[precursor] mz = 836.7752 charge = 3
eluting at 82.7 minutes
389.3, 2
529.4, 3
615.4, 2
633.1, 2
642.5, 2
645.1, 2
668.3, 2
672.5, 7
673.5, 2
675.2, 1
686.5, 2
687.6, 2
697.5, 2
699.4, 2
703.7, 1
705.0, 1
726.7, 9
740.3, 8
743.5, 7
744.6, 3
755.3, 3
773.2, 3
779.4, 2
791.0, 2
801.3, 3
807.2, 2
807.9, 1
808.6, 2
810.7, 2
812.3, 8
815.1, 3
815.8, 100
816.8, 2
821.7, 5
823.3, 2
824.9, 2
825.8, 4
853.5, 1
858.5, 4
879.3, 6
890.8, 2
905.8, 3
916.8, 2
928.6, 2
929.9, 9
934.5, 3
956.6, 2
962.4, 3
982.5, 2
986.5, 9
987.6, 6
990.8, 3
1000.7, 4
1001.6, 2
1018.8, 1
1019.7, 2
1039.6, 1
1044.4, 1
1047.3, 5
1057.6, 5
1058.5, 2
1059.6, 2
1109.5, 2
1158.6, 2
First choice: SSLKLLSNLFANYAGADAPADK(+57.02)GK
Estimated probability: 45%
Other contenders: SSLKLLSNLFANYAGADAPAD(+57.02)KGK (10%); SSLKLLSNLFANYAGAD(+57.02)APADKGK (10%)
Too few site-determining ions to place the modification firmly.
Assignments, assuming the first: y6 at 672.5; y7 at 743.5; y8 at 858.5; y10 at 986.5; y11 at 1057.6; y20++ at 1047.3; b5 at 529.4; b6 at 642.5; b9 at 956.6; b12++ at 645.1; b13++ at 726.7; y6 isotope at 673.5; y7 isotope at 744.6; y10 isotope at 987.6; y11 isotope at 1058.5

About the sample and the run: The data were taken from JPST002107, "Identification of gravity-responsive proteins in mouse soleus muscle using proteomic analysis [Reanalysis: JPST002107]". Organism: Mus musculus. Experimental condition: strain: C57BL/6J; material: soleus muscle; treatment: hindlimb unloading. The protease here was trypsin. The peptides were measured on LTQ Orbitrap Elite. Fragment m/z values are accurate only to about 0.5.